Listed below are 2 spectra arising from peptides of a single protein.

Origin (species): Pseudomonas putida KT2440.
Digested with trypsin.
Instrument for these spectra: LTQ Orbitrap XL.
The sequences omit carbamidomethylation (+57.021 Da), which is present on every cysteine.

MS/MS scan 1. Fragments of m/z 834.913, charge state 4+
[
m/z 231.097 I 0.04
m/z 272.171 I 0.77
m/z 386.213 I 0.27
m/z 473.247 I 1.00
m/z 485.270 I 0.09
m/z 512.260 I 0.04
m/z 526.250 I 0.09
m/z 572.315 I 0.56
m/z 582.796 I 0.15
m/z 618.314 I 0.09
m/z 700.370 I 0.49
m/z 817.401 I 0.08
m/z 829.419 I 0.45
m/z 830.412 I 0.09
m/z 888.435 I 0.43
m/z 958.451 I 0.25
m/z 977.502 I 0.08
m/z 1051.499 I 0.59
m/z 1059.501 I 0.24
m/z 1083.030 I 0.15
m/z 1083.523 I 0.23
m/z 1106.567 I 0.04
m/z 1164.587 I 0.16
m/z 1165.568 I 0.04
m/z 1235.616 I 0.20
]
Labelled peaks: y2 +PR at 272.171, y3 +N at 386.213, y4 +S at 473.247, y5 +V at 572.315, y6 +Q at 700.370, y7 +E at 829.419, y8 +E at 958.451, y9 +T at 1059.501, b5 at 512.260, b8 +AAY at 817.401, b9 +A at 888.435, b10 +Y at 1051.499, b10(2+) at 526.250, b11 +L at 1164.587, b11(2+) at 582.796, b12 +A at 1235.616, b12(2+) at 618.314, b21(2+) at 1083.030, precursor-H2O(4+) at 830.412, internal TE at 231.097, b21(2+) iso1 at 1083.523
Best candidate: FVGHAAAYAYLAMQDAIKDAGLTEEQVSNPR
Certainty: 99%
Close rivals: none close

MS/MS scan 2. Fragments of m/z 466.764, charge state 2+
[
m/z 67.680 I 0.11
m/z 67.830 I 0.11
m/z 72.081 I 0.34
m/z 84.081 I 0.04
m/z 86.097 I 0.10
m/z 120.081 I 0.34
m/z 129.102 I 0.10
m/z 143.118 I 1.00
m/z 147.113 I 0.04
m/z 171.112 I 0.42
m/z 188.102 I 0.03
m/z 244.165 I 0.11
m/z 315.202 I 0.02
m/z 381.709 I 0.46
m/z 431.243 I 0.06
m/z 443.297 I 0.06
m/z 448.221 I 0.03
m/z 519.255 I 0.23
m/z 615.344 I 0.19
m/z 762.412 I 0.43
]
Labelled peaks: y1 +K at 147.113, y2 +P at 244.165, y3 +A at 315.202, y4 +K at 443.297, y6 +GD at 615.344, y7 +F at 762.412, y7(2+) at 381.709, y8(2+) +V at 431.243, b2 +AV at 171.112, y1-H2O at 129.102, a2 at 143.118, internal FGDK at 448.221, V immonium at 72.081, K-NH3 immonium at 84.081, F immonium at 120.081
Best candidate: AVFGDKAPK
Certainty: 99%
Close rivals: none close

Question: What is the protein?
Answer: 3-oxoacyl-[acyl-carrier-protein] synthase 1 (fabB, Q88FC3).

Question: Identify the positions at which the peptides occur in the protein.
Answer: FVGHAAAYAYLAMQDAIKDAGLTEEQVSNPR (67-97), AVFGDKAPK (313-321).

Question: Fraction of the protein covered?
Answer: Coverage by residue: 40 of 406 (10%).